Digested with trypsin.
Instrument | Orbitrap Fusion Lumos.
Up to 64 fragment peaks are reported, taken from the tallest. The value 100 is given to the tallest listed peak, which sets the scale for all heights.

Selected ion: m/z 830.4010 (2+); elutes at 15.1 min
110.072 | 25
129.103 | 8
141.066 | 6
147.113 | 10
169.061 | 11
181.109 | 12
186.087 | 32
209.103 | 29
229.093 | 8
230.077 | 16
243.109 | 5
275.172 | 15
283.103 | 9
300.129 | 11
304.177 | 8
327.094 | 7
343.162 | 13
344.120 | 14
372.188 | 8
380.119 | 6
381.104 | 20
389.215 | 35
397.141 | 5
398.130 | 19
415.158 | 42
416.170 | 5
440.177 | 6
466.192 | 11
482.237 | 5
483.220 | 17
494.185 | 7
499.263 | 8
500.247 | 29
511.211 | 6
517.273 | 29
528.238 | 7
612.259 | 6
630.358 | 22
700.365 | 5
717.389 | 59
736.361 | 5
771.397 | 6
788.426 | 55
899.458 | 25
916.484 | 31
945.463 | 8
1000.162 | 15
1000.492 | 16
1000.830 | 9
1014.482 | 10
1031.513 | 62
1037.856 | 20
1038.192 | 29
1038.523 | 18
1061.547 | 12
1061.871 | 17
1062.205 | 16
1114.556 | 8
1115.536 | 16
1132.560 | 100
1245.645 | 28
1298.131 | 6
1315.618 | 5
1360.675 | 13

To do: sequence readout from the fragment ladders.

The precursor's neutral mass is 1658.787 Da, given m/z 830.4010 and charge 2+.

The y ions, taken from the C-terminus, build up from water plus a proton (19.018):
y1 147.113: +128.095 = K
y 275.172: +128.059 = possibly Q, or A + G (order not shown)
y 389.215: +114.043 = N
y 517.273: +128.058 = Q
y 630.358: +113.085 = L/I
y 717.389: +87.031 = S
y 788.426: +71.037 = A
y 916.484: +128.058 = Q
y 1031.513: +115.029 = D
y 1132.560: +101.047 = T
y 1245.645: +113.085 = L/I
y 1360.675: +115.030 = D
Interval from the last y ion to the full peptide (MH+): 299.12 = a stretch that the mass alone does not identify

b series, N-terminal residue first, counted from a proton (1.007):
b2 186.087: +185.080 = possibly A + N, or G + Q (order not shown)
b3 300.129: +114.042 = N
b4 415.158: +115.029 = D
b5 528.238: +113.080 = L/I

What the steps support is <185.080>NDLTDQASLQN<128.059>K; they leave the rest open. Mass does not tell L from I, so L stands for either.

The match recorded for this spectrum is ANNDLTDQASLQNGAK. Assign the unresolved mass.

185.080 = AN (calculated 185.080)
128.059 = GA (calculated 128.059)
Calculated mass 1658.786 Da; observed 1658.787 Da.

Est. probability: 0.99
Ions assigned: y1 at 147.113, y3 at 275.172, y4 at 389.215, y5 at 517.273, y6 at 630.358, y7 at 717.389, y8 at 788.426, y9 at 916.484, y10 at 1031.513, y11 at 1132.560, y12 at 1245.645, y13 at 1360.675, b2 at 186.087, b3 at 300.129, b4 at 415.158, b5 at 528.238, y1-H2O at 129.103, y4-NH3 at 372.188, y5-NH3 at 500.247, y7-NH3 at 700.365, y8-NH3 at 771.397, y9-NH3 at 899.458, y10-NH3 at 1014.482, y11-H2O at 1114.556, y11-NH3 at 1115.536, b2-NH3 at 169.061, b3-NH3 at 283.103, b4-NH3 at 398.130, b5-NH3 at 511.211, b6-NH3 at 612.259, int. NN at 229.093, int. ND at 230.077, int. QN at 243.109, int. NDL at 343.162, int. NND at 344.120